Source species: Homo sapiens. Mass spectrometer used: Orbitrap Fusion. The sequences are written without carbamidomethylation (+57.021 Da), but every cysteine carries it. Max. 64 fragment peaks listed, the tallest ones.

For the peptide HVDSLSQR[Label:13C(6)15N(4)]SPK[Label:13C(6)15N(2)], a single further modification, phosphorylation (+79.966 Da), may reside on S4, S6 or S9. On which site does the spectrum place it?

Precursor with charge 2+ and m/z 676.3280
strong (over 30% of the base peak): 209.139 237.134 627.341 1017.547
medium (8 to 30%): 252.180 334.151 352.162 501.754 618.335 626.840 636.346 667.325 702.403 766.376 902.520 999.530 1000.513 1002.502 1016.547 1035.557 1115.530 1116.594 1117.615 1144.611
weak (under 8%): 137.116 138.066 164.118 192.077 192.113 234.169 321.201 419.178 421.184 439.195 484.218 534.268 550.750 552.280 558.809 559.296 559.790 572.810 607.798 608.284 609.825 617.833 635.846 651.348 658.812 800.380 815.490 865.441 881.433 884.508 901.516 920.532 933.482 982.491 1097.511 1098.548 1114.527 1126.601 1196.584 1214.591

The answer is S9, corresponding to HVDSLSQR[Label:13C(6)15N(4)]S[Phospho]PK[Label:13C(6)15N(2)]. S9 fits y(3) at 419.178 and b(8) at 933.482; the alternative, S6, fails to. A modification at S9 accounts for b(4) at 439.195, y(6) at 800.380 and b(8) at 933.482, whereas one at S4 does not.

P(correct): 99%
Labelled peaks: 252.180 = y(2), 419.178 = y(3), 800.380 = y(6), 1000.513 = y(8), 1115.530 = y(9), 1214.591 = y(10), 607.798 = y(10)++, 237.134 = b(2), 352.162 = b(3), 439.195 = b(4), 552.280 = b(5), 933.482 = b(8), 550.750 = b(9)++, 137.116 = y(1)-H2O, 234.169 = y(2)-H2O, 321.201 = y(3)-H3PO4, 702.403 = y(6)-H3PO4, 815.490 = y(7)-H3PO4, 902.520 = y(8)-H3PO4, 982.491 = y(8)-H2O, 1017.547 = y(9)-H3PO4, 1097.511 = y(9)-H2O, 1116.594 = y(10)-H3PO4, 1196.584 = y(10)-H2O, 558.809 = y(10)-H3PO4++, 334.151 = b(3)-H2O, 421.184 = b(4)-H2O, 534.268 = b(5)-H2O, 1002.502 = b(9)-H3PO4, 501.754 = b(9)-H3PO4++, 209.139 = a(2), 627.341 = precursor-H3PO4++, 667.325 = precursor-H2O++, 1117.615 = y(10)-H3PO4 isotope